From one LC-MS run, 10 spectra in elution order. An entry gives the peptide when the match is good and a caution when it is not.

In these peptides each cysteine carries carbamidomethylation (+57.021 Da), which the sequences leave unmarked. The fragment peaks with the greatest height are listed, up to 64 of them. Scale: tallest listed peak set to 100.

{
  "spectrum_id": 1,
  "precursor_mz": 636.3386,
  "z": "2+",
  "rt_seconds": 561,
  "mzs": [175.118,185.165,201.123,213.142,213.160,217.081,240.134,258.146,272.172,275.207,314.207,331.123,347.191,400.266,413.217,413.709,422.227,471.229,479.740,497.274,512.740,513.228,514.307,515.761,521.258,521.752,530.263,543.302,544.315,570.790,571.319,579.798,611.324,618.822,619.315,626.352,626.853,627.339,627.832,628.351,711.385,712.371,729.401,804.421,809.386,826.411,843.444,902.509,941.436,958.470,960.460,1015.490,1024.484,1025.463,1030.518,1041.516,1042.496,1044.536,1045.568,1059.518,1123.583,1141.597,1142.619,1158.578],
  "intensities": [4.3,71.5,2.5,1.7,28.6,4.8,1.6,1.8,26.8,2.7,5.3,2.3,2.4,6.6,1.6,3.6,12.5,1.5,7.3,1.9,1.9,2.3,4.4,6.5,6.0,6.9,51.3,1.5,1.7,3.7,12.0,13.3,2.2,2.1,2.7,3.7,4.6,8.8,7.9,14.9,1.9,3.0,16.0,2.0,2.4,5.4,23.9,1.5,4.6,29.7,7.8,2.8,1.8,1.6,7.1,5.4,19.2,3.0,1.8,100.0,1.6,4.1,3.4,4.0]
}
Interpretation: LVTDNTNNKPR, confident
Monoisotopic mass: 1270.6630 Da | Precursor error: -0.2 ppm | Intensity explained: 85% | Cleavages seen: 10 of 10 | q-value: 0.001 | Precursor neutral mass: 1270.663 Da
Assigned peaks: y1 +R (175.118), y2 +P (272.172), y3 +K (400.266), y4 +N (514.307), y5 +N (628.351), y6 +T (729.401), y7 +N (843.444), y7^2 (422.227), y8 +D (958.470), y8^2 (479.740), y9 +T (1059.518), y9^2 (530.263), y10 +V (1158.578), y10^2 (579.798), b2 +LV (213.160), b3 +T (314.207), y5-NH3 (611.324), y6-H2O (711.385), y6-NH3 (712.371), y7-NH3 (826.411), y7-H2O^2 (413.217), y7-NH3^2 (413.709), y8-NH3 (941.436), y8-NH3^2 (471.229), y9-H2O (1041.516), y9-NH3 (1042.496), y9-H2O^2 (521.258), y9-NH3^2 (521.752), y10-H2O^2 (570.790), a2 (185.165), precursor-H2O^2 (627.339), precursor-NH3^2 (627.832), VT internal (201.123), TD internal (217.081), TDN internal (331.123)

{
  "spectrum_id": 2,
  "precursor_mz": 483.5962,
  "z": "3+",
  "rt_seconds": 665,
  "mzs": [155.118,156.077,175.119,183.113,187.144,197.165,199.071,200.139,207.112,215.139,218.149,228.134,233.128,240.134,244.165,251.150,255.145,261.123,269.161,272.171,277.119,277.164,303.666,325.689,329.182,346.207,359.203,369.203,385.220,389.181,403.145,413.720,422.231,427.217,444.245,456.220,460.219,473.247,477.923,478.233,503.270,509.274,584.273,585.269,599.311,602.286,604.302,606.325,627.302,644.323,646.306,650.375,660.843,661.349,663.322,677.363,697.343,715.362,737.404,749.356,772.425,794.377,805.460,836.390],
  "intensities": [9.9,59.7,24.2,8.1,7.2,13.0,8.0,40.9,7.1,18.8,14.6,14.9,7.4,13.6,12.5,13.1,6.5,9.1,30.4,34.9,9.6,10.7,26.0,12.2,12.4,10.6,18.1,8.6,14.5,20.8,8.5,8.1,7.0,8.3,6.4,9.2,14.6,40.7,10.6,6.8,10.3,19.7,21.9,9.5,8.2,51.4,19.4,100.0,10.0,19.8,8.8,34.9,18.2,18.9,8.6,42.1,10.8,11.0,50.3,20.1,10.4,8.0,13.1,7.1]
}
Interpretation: KLSDAEKAPYQAK, confident
Monoisotopic mass: 1447.7671 Da | Precursor error: -0.2 ppm | Intensity explained: 41% | Cleavages seen: 9 of 12 | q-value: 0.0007 | Source protein: HMG1/2-like protein (LOC104248870, A0A1U7YXR9) | Precursor neutral mass: 1447.767 Da
Assigned peaks: y2 +AK (218.149), y3 +Q (346.207), y4 +Y (509.274), y4^2 (255.145), y5 +P (606.325), y5^2 (303.666), y6 +A (677.363), y7 +K (805.460), y9^2 +AE (503.270), y11^2 +SD (604.302), y12^2 +L (660.843), b4 (444.245), b6 +AE (644.323), b7 +K (772.425), b8^2 +A (422.231), y2-H2O (200.139), y3-NH3 (329.182), b4-NH3 (427.217), b6-NH3 (627.302), b8-NH3^2 (413.720), precursor-NH3^3 (477.923), PYQ internal (389.181), SDAE internal (403.145), APYQ internal (460.219), y12^2 M+1 (661.349)

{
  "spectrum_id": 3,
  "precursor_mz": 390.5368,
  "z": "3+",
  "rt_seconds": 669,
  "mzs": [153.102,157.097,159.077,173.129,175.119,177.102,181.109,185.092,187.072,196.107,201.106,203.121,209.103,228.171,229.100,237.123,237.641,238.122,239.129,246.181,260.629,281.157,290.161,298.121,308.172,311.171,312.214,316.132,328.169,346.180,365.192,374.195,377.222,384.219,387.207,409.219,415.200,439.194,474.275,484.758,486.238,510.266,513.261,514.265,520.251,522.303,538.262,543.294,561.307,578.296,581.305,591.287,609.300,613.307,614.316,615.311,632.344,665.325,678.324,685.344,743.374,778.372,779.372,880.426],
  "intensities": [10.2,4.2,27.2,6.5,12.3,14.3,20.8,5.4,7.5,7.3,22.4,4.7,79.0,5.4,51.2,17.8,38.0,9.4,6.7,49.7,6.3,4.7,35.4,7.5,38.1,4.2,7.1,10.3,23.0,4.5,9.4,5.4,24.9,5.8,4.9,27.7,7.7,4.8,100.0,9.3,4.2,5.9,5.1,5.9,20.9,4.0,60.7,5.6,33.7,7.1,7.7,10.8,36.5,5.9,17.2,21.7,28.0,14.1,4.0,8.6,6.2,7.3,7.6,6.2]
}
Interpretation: KM[Oxidation]VVSASEFR, likely
Precursor neutral mass: 1168.589 Da
Assigned peaks: y1 +R (175.119), y4 +SEF (538.262), y5 +A (609.300), b4 (474.275), b4^2 (237.641), b5 +S (561.307), b5^2 (281.157), b6 +A (632.344), y4-H2O (520.251), y4-H2O^2 (260.629), y5-H2O (591.287), y6-H2O (678.324), y7-NH3 (778.372), b5-H2O (543.294), M[Oxidation]VV internal (346.180)

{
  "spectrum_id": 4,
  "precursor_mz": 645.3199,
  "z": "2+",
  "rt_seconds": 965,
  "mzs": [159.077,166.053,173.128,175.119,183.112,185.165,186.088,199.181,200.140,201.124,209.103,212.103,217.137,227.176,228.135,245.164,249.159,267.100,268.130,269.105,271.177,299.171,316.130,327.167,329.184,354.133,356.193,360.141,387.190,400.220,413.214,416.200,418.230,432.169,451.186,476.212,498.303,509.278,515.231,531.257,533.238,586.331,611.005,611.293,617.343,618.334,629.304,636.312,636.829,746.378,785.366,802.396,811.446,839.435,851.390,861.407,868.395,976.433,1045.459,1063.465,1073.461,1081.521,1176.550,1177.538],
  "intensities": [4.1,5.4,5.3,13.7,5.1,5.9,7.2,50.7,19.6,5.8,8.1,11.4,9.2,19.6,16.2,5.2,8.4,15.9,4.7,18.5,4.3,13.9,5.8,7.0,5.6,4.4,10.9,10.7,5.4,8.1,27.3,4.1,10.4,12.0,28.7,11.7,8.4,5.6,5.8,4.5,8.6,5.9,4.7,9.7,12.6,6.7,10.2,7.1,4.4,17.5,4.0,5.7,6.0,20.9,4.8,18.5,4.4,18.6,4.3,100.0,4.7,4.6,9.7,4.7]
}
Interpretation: LLSDDESQNIR, confident
Monoisotopic mass: 1288.6259 Da | Precursor error: -0.5 ppm | Intensity explained: 39% | Cleavages seen: 7 of 10 | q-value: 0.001 | Precursor neutral mass: 1288.625 Da
Assigned peaks: y1 +R (175.119), y5 (617.343), y6 +E (746.378), y7 +D (861.407), y8 +D (976.433), y9 +S (1063.465), y10 +L (1176.550), b2 +LL (227.176), y2-NH3 (271.177), y9-H2O (1045.459), a2 (199.181), precursor-H2O^2 (636.312), QNI internal (356.193)

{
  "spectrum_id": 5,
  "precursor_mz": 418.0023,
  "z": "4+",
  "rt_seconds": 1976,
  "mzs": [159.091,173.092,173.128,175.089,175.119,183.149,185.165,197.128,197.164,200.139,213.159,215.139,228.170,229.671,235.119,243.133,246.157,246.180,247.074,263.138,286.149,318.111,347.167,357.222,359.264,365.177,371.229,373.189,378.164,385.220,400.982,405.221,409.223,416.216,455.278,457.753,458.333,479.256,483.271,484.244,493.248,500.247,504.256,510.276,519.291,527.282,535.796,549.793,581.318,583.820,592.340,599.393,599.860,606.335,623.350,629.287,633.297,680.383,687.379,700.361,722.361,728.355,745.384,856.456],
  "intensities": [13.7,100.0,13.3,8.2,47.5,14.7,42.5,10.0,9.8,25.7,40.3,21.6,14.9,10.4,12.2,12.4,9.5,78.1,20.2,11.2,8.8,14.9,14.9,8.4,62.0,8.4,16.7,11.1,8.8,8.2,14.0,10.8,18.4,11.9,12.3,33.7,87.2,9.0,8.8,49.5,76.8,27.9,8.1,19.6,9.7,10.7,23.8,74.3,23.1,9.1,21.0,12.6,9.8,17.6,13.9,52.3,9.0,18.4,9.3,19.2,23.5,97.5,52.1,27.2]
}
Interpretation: REVDEVKELIVIVK, confident
Monoisotopic mass: 1667.9822 Da | Precursor error: -1.2 ppm | Intensity explained: 53% | Cleavages seen: 11 of 13 | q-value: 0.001 | Precursor neutral mass: 1667.980 Da
Assigned peaks: y2 +VK (246.180), y3 +I (359.264), y4 +V (458.333), y4^2 (229.671), b2 +RE (286.149), b3 +V (385.220), b4 +D (500.247), b5 +E (629.287), b6 +V (728.355), b7 +K (856.456), b8^2 +E (493.248), b9^2 +L (549.793), b10^2 +I (606.335), y2-H2O (228.170), b8-H2O^2 (484.244), a3 (357.222), a6 (700.361), IV-CO internal (185.165), IV internal (213.159), EL-CO internal (215.139), EL internal (243.133), KEL internal (371.229)

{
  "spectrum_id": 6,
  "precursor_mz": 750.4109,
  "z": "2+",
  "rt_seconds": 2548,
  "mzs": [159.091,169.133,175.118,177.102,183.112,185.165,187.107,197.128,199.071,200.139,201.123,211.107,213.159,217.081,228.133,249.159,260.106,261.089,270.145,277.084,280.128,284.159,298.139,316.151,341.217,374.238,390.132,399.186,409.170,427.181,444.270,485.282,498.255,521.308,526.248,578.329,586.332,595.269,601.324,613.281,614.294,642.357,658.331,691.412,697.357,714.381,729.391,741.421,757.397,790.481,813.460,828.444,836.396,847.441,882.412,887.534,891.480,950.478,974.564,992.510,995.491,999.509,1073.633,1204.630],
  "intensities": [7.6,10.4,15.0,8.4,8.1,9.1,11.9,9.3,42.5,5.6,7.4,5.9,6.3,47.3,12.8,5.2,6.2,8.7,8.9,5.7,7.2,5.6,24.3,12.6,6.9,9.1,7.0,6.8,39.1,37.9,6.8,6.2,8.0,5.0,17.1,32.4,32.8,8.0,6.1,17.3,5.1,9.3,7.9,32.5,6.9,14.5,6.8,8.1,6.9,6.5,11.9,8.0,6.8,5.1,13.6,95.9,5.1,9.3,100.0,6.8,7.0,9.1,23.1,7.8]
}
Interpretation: [Gln->pyro-Glu]-QVSEVSPVLGFQVK, confident
Monoisotopic mass: 1498.8031 Da | Precursor error: +2.7 ppm | Intensity explained: 72% | Cleavages seen: 10 of 13 | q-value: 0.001 | Precursor neutral mass: 1498.807 Da
Assigned peaks: y3 +QVK (374.238), y4 +F (521.308), y5 +G (578.329), y6 +L (691.412), y7 +V (790.481), y8 +P (887.534), y8^2 (444.270), y9 +S (974.564), y10 +V (1073.633), b2 +[Gln->pyro-Glu]-QV (211.107), b3 +S (298.139), b4 +E (427.181), b5 +V (526.248), b6 +S (613.281), b3-H2O (280.128), b4-H2O (409.170), b6-H2O (595.269), a2 (183.112), a3 (270.145), a4 (399.186), a5 (498.255), PV-CO internal (169.133), VL-CO internal (185.165), VS internal (187.107), PV internal (197.128), SE-H2O internal (199.071), QV-CO internal (200.139), VL internal (213.159), SE internal (217.081), QV internal (228.133), VSP internal (284.159), VSE internal (316.151), PVLGFQ internal (642.357)

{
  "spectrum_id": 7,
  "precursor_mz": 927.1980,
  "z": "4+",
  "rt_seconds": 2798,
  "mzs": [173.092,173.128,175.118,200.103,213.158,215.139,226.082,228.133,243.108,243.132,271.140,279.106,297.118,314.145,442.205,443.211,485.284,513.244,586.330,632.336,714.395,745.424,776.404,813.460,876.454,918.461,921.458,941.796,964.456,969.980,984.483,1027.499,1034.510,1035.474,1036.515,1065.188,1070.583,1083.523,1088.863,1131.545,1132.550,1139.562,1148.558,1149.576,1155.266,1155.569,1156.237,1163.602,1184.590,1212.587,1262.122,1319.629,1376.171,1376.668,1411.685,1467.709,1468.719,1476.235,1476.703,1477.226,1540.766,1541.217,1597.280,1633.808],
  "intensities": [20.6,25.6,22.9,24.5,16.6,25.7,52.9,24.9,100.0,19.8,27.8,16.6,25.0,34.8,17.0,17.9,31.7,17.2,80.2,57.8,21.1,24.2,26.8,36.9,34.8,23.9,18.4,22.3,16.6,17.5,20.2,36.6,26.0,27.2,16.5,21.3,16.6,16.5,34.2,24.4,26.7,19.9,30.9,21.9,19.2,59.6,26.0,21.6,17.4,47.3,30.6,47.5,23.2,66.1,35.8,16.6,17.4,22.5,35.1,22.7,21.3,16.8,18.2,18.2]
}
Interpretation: NQAQALEEALDVEDLEADKRPEDLMLSYVSGEK, probable
Monoisotopic mass: 3704.7727 Da | Precursor error: -2.6 ppm | Intensity explained: 43% | Cleavages seen: 13 of 32 | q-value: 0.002 | Precursor neutral mass: 3704.763 Da
Assigned peaks: y13 (1467.709), y15^2 +KR (876.454), y21^2 (1212.587), y22^2 +V (1262.122), y23^2 +D (1319.629), y24^2 +L (1376.171), y26^2 +EA (1476.235), y26^3 (984.483), y27^3 +E (1027.499), y28^2 +L (1597.280), y28^3 (1065.188), y29^3 +A (1088.863), y30^3 +Q (1131.545), b2 +NQ (243.108), b3 +A (314.145), b4 +Q (442.205), b5 +A (513.244), b13 (1411.685), y20-NH3^2 (1139.562), b2-NH3 (226.082), b3-NH3 (297.118), AQA internal (271.140), y24^2 M+1 (1376.668), y13 M+1 (1468.719)

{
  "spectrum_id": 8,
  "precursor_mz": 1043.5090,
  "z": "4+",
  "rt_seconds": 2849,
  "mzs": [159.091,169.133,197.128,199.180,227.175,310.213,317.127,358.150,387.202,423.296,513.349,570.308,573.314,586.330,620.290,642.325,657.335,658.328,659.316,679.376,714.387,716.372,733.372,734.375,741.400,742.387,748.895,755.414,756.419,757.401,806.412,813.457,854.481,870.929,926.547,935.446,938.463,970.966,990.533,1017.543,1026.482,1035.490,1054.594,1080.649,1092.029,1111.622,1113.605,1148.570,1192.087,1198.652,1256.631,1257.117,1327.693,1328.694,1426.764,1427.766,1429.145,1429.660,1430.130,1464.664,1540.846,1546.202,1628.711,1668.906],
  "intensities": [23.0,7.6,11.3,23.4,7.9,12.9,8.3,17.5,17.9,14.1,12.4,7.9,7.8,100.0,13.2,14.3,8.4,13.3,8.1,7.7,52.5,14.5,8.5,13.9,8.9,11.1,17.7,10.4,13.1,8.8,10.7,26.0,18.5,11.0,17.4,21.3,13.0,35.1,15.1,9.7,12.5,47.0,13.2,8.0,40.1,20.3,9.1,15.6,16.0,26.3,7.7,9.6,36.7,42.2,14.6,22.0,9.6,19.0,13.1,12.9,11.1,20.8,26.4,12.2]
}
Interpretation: LIPVLLSNMVYADDDESLLEAEEDGSLPDRDQDIKPR, probable
Monoisotopic mass: 4170.0314 Da | Precursor error: -5.9 ppm | Intensity explained: 31% | Cleavages seen: 15 of 36 | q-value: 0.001 | Source protein: Transportin-1 (LOC104239811, A0A1U7XLA3) | Precursor neutral mass: 4170.007 Da
Assigned peaks: y4 (513.349), y13^2 (748.895), y14^2 +D (806.412), y15^2 +E (870.929), y16^2 +E (935.446), y17^2 +A (970.966), y18^2 +E (1035.490), y19^2 +L (1092.029), y20^2 +L (1148.570), y21^2 +S (1192.087), y25^2 (1429.145), y26^2 +A (1464.664), y27^2 +Y (1546.202), b2 +LI (227.175), b4 +PV (423.296), b10 (1080.649), y18-H2O^2 (1026.482), a2 (199.180), IPV internal (310.213)

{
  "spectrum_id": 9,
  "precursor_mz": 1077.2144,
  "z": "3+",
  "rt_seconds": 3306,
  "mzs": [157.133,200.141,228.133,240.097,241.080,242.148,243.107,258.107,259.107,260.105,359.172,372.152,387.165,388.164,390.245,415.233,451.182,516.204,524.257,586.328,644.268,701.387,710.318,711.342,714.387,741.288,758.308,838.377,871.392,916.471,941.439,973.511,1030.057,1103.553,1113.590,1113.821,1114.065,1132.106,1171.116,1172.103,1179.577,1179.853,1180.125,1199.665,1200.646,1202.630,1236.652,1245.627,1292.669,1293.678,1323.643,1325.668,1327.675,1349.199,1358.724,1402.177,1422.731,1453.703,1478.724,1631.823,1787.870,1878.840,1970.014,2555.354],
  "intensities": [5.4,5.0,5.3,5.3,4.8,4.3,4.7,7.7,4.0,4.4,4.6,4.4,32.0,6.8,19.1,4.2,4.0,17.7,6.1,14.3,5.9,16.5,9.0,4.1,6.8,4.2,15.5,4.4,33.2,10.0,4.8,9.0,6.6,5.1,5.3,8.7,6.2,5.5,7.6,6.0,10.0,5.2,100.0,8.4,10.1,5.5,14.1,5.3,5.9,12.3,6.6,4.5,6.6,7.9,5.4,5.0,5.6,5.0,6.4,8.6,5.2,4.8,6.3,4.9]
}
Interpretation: [Gln->pyro-Glu]-QFQEQNLPGFLLSLSGELASEEKPVDSRK, probable
Monoisotopic mass: 3228.6303 Da | Precursor error: -2.8 ppm | Intensity explained: 60% | Cleavages seen: 12 of 28 | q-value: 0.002 | Precursor neutral mass: 3228.621 Da
Assigned peaks: y3 +SRK (390.245), y6 +PVD (701.387), y11 (1245.627), y12 +L (1358.724), y15 +SGE (1631.823), y17^2 +SL (916.471), y22^2 (1180.125), y24^2 +NL (1293.678), b2 +[Gln->pyro-Glu]-QF (259.107), b3 +Q (387.165), b4 +E (516.204), b5 +Q (644.268), b6 +N (758.308), b7 +L (871.392), y5-H2O (586.328), y22-H2O^2 (1171.116), y25-NH3^2 (1349.199), b6-NH3 (741.288), a3 (359.172), NL-CO internal (200.141), NL internal (228.133), QE-H2O internal (240.097), QN internal (243.107), QE internal (258.107), EQN internal (372.152), LPGF internal (415.233)

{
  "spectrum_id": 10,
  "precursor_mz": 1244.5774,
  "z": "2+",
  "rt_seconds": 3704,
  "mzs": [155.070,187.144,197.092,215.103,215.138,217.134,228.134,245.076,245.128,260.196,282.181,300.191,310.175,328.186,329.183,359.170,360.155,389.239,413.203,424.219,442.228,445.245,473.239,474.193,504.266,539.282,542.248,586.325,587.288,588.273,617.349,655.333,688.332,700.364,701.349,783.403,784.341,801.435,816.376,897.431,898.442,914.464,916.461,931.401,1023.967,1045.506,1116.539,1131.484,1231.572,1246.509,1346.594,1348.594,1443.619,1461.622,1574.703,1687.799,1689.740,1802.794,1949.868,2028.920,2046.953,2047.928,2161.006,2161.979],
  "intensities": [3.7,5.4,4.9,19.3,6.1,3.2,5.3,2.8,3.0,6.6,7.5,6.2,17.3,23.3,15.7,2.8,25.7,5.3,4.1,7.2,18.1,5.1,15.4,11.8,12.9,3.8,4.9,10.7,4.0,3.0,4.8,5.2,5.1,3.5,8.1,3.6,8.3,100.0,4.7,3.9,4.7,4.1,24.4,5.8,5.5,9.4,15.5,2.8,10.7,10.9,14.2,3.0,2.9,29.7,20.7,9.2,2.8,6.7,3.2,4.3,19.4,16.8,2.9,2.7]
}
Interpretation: [Acetyl]-ATLNPFDLLDDDAEDPSLDELK, probable
Monoisotopic mass: 2487.1541 Da | Precursor error: -5.5 ppm | Intensity explained: 82% | Cleavages seen: 17 of 21 | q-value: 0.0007 | Precursor neutral mass: 2487.140 Da
Assigned peaks: y2 +LK (260.196), y3 +E (389.239), y4 +D (504.266), y5 +L (617.349), y7 +PS (801.435), y8 +D (916.461), y9 +E (1045.506), y10 +A (1116.539), y11 +D (1231.572), y12 +D (1346.594), y13 +D (1461.622), y14 +L (1574.703), y15 +L (1687.799), y17 +FD (1949.868), y18 +P (2046.953), y18^2 (1023.967), b2 +[Acetyl]-AT (215.103), b3 +L (328.186), b4 +N (442.228), b5 +P (539.282), b8 +FDL (914.464), y8-H2O (898.442), y13-H2O (1443.619), y18-H2O (2028.920), b2-H2O (197.092), b3-H2O (310.175), b4-H2O (424.219), b8-NH3 (897.431), a3 (300.191), TL-CO internal (187.144), TL internal (215.138), PF-CO internal (217.134), LN internal (228.134), ED internal (245.076), PF internal (245.128), TLN internal (329.183), NPF internal (359.170), PFD internal (360.155), DPSL internal (413.203), PFDL internal (473.239), PSLDE internal (542.248), PFDLL internal (586.325), PSLDEL internal (655.333), PFDLLD internal (701.349)

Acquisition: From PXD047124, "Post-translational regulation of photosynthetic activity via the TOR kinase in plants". The sample comes from Nicotiana benthamiana. The peptides come from proteins digested with trypsin. Recorded with HCD fragmentation (instrument: Q Exactive).